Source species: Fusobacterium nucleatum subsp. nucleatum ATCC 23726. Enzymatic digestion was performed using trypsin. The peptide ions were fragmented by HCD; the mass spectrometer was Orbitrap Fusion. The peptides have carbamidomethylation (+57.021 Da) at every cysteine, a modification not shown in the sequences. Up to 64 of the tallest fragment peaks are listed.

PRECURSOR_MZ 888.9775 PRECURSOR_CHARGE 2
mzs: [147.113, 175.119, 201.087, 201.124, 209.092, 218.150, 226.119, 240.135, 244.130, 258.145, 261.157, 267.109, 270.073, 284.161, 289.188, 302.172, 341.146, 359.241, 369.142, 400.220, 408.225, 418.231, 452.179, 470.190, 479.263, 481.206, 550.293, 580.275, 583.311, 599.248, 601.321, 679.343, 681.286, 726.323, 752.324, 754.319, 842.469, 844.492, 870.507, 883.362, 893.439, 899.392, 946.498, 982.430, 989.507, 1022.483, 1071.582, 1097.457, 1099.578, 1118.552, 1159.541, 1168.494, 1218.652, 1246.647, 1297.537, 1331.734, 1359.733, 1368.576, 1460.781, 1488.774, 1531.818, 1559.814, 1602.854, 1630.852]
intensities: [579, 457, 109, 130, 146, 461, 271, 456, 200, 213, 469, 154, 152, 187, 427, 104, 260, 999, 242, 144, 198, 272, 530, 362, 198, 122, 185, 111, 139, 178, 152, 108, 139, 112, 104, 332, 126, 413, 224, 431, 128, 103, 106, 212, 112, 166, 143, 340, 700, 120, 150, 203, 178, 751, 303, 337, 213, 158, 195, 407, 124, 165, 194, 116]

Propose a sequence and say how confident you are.
ASVLSIRDQEFIEAAK
ID confidence: 99%

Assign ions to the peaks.
y1 147.113
y2-NH3 201.124
y2 218.150
b3-H2O 240.135
b3 258.145
y3 289.188
y4-H2O 400.220
y4 418.231
b10++ 550.293
b8 842.469
a10 1071.582
b10 1099.578
a11 1218.652
b11 1246.647
a12 1331.734
b12 1359.733
a13 1460.781
b13 1488.774
a14 1531.818
b14 1559.814
a15 1602.854
b15 1630.852

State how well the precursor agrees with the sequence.
-0.7 ppm, based on a calculated m/z of 888.9782.

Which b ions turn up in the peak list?
b3, b8, b10, b11, b12, b13, b14 and b15.